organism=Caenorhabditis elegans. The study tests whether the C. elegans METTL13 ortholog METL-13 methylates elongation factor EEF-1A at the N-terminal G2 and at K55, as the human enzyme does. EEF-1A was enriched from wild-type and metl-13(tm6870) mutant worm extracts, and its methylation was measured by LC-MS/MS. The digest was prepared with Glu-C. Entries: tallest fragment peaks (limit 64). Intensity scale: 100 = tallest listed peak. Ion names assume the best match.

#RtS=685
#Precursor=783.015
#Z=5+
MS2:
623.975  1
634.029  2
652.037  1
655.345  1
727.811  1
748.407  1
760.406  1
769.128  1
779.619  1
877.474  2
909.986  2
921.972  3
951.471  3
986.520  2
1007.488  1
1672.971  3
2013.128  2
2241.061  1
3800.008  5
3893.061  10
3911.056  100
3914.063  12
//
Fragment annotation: 921.972 [y18++], 1007.488 [y21++], 1672.971 [b15], 748.407 [b23+++], 779.619 [precursor-NH3^5], 3911.056 [precursor]
Best hit: DGAKVTAKQKLYKLQPGAGGGSSSAPAKEEPKSAPAKEE
Conf.: 60%